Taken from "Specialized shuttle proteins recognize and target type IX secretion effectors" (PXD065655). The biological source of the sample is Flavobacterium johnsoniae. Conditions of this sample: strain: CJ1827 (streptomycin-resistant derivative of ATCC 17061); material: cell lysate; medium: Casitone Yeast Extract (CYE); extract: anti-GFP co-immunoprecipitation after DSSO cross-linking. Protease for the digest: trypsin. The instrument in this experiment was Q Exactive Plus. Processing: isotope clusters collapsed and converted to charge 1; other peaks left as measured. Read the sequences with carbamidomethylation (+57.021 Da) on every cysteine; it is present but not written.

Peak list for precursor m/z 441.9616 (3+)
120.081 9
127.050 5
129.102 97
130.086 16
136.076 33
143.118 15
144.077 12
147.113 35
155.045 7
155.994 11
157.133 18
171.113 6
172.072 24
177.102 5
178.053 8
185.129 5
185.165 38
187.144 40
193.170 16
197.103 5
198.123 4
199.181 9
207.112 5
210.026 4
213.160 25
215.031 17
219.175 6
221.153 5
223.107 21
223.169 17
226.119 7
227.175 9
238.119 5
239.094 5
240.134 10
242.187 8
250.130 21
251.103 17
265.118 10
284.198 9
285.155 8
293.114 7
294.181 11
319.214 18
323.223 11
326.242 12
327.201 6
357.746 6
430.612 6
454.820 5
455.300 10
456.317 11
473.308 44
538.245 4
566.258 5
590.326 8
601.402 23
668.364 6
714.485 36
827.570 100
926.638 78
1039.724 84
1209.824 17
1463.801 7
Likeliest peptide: NGIIVIIKPTKK (99%)
Mods: none; Elemental formula: C62H114N16O15; Precursor mass error: -1.5 ppm; Cleavages seen: 9 of 11; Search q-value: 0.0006; Observed mass: 1322.863 Da; Residues whose order the peaks leave open: P9-K11
Peak annotations: y1 = 147.113; y4 = 473.308; y5 = 601.402; y6 = 714.485; y6^2 = 357.746; y7 = 827.570; y8 = 926.638; y9 = 1039.724; y11 = 1209.824; b2 = 172.072; b3 = 285.155; y1-H2O = 129.102; y1-NH3 = 130.086; y4-H2O = 455.300; y8-H2O^2 = 454.820; b2-NH3 = 155.045; a2 = 144.077; internal GI-CO = 143.118; internal GI = 171.113; internal IV-CO = 185.165; internal II-CO = 199.181; internal IV = 213.160; internal II = 227.175; internal IK = 242.187; internal GII = 284.198; internal IIV = 326.242; internal KPT = 327.201